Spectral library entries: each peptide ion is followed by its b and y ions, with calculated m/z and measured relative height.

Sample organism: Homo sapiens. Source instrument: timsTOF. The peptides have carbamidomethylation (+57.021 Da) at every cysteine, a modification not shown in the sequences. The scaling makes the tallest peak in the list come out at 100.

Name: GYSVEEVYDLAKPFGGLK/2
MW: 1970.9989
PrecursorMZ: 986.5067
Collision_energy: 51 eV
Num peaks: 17
221.092 8 b2
308.124 58 b3
374.240 97 y4
407.193 55 b4
521.308 32 y5
536.235 60 b5
618.361 100 y6
665.278 52 b6
746.456 53 y7
764.346 36 b7
817.493 36 y8
930.577 49 y9
1042.436 41 b9
1045.604 78 y10
1208.667 67 y11
1307.736 42 y12
1354.652 17 b12

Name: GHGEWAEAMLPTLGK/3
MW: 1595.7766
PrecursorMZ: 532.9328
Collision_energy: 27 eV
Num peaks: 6
317.218 81 y3
515.319 100 y5
567.231 71 b5
638.268 70 b6
767.311 62 b7
838.348 13 b8

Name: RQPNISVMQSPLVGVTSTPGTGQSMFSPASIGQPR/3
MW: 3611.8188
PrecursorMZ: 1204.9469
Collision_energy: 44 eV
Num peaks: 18
272.172 62 y2
456.749 83 y9++
457.252 100 y4
496.263 44 b4
609.347 39 b5
676.361 41 b12++
725.895 43 b13++
803.940 45 b15++
825.458 86 y8
854.464 73 b16++
859.420 95 y17++
912.490 25 y9
948.504 16 b18++
1059.558 41 y10
1190.599 36 y11
1351.175 64 b26++
1394.692 48 b27++
1462.711 31 y14

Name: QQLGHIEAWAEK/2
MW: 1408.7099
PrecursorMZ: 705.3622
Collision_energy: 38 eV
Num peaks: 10
370.208 92 b3
533.272 27 y4
564.289 62 b5
604.309 84 y5
733.352 100 y6
806.416 19 b7
846.436 58 y7
1040.516 57 y9
1063.532 35 b9
1153.600 50 y10

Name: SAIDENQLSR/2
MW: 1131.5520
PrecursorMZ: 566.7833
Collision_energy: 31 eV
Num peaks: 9
262.151 46 y2
272.160 80 b3
387.187 81 b4
503.294 81 y4
617.337 78 y5
746.379 46 y6
861.406 100 y7
974.490 73 y8
1045.527 18 y9

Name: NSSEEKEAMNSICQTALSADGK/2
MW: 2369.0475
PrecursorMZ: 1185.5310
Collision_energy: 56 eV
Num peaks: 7
390.198 39 y4
418.157 27 b4
477.230 100 y5
590.314 51 y6
661.352 33 y7
1050.488 62 y10
1207.490 100 b11

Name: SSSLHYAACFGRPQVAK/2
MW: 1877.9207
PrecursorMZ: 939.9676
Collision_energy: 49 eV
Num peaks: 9
512.246 100 b5
542.330 62 y5
675.310 42 b6
746.347 40 b7
817.384 58 b8
1133.588 44 y10
1204.625 42 y11
1337.606 32 b12
1367.689 35 y12

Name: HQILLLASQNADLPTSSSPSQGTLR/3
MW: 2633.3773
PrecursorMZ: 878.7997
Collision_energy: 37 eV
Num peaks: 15
395.253 57 b7++
492.293 63 b4
605.377 48 b5
609.310 91 y12++
652.852 91 b12++
709.394 83 b13++
718.461 81 b6
758.416 100 y7
789.498 86 b7
845.448 10 y8
851.960 38 b16++
876.530 55 b8
1118.632 54 b10
1189.669 51 b11
1217.612 60 y12

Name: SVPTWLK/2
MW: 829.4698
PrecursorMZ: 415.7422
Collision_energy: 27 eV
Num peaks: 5
260.197 27 y2
385.208 34 b4
446.276 32 y3
547.324 46 y4
644.377 100 y5

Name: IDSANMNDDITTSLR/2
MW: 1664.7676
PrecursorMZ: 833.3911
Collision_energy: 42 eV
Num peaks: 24
229.118 25 b2
288.203 45 y2
316.150 52 b3
375.235 33 y3
387.187 23 b4
476.283 68 y4
501.230 28 b5
577.330 80 y5
632.271 32 b6
690.414 47 y6
746.314 13 b7
805.441 50 y7
861.341 15 b8
920.468 59 y8
976.368 11 b9
1034.511 100 y9
1089.452 14 b10
1165.552 28 y10
1190.499 20 b11
1279.595 9 y11
1291.547 19 b12
1350.632 16 y12
1437.664 8 y13
1552.691 8 y14

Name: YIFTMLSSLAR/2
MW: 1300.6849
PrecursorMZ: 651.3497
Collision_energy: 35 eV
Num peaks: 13
277.155 28 b2
359.240 14 y3
424.223 32 b3
446.272 24 y4
525.271 19 b4
533.304 97 y5
646.388 76 y6
656.311 14 b5
769.395 6 b6
777.429 71 y7
878.476 100 y8
1025.545 95 y9
1138.629 17 y10

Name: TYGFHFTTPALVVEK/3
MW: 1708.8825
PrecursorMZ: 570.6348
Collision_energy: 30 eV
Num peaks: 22
265.118 43 b2
276.155 30 y2
375.224 48 y3
378.237 80 y7++
469.208 33 b4
474.292 91 y4
562.264 42 b10++
587.376 87 y5
606.267 51 b5
621.348 80 y11++
658.413 38 y6
723.393 65 y13++
753.336 42 b6
755.466 100 y7
804.925 34 y14++
854.383 88 b7
856.514 32 y8
955.431 24 b8
957.562 7 y9
1104.630 79 y10
1123.521 36 b10
1236.605 8 b11

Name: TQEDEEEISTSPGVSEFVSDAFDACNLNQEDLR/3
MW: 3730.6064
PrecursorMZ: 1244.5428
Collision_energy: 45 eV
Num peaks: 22
288.203 63 y2
403.230 34 y3
474.183 68 b4
532.273 75 y4
616.788 65 y10++
660.331 100 y5
674.302 46 y11++
732.268 78 b6
774.374 75 y6
840.868 96 y14++
861.311 31 b7
884.384 85 y15++
974.395 29 b8
1001.501 58 y8
1115.490 61 y19++
1161.532 34 y9
1162.475 47 b10
1193.534 98 y21++
1242.061 49 y22++
1285.577 62 y23++
1336.101 83 y24++
1436.159 36 y26++

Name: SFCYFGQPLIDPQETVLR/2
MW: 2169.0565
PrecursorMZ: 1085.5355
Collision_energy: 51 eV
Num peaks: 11
395.138 61 b3
705.270 62 b5
745.420 17 y6
762.292 37 b6
842.473 100 y7
890.350 38 b7
957.500 57 y8
987.403 36 b8
1070.584 34 y9
1213.571 34 b10
1280.721 40 y11